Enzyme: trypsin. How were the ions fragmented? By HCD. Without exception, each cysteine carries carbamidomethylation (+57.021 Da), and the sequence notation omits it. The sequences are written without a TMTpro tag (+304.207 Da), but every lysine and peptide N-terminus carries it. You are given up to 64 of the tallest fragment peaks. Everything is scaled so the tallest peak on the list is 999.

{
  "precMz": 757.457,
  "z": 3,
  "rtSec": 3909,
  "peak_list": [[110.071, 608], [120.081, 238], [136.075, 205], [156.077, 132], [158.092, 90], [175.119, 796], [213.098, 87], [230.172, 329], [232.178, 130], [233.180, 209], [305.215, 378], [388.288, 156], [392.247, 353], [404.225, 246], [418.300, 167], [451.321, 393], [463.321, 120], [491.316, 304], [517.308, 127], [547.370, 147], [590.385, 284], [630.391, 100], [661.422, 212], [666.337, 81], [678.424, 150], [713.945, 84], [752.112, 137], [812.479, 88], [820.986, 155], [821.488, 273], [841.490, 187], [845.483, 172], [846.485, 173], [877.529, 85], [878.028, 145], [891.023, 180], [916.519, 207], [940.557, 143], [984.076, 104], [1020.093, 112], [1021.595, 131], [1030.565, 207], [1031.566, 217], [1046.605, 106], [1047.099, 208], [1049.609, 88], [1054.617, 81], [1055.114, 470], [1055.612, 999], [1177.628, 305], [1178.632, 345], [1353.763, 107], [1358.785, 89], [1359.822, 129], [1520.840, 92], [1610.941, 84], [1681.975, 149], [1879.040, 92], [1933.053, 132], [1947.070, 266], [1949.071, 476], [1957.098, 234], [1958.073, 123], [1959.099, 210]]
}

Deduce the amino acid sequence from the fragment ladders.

Precursor m/z = 757.457, charge = 3+, neutral mass = 2269.349 Da.

Stepping through the y ions from the C-terminus, beginning from water plus a proton (19.018):
y1 175.119: +156.101 = R
y3 404.225: +229.106 = possibly Q + T
y4 517.308: +113.083 = L/I
y5 630.391: +113.083 = L/I
y7 845.483: +215.092 = possibly N + T, or Q + S
y8 916.519: +71.036 = A
y9 1030.565: +114.046 = N
y10 1177.628: +147.063 = F
Between the last y ion and the whole peptide (MH+): 1092.73 = a gap, left open

b series, N-terminal residue first, counted from a proton (1.007):
b1 392.247: +391.240 = S with the terminal +304.21
b2 491.316: +99.069 = V
b3 590.385: +99.069 = V
b4 661.422: +71.037 = A

From b 661.422, y 1177.628 and the neutral mass: 432.31 = K(+304.21)

These singly charged ions give only part of the sequence: SVVAKFNA<215.092>LL<229.106>R. Each L may be isoleucine.

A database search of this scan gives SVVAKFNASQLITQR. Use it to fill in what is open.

215.092 Da is SQ, whose residues add up to 215.091.
229.106 Da is TQ, whose residues add up to 229.106.
Whole peptide: calculated 2269.340 Da, measured 2269.349.

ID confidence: 0.99
Labelled peaks: 120.081 imm F, 158.092 y1-NH3, 175.119 y1, 305.215 whole tag, 392.247 b1, 404.225 y3, 463.321 a2, 491.316 b2, 517.308 y4, 547.370 b5++, 590.385 b3, 630.391 y5, 661.422 b4, 812.479 b10-NH3++, 820.986 b10++, 821.488 b10++ isotope, 845.483 y7, 846.485 y7 isotope, 877.529 b11++, 878.028 b11++ isotope, 916.519 y8, 1030.565 y9, 1031.566 y9 isotope, 1177.628 y10, 1178.632 y10 isotope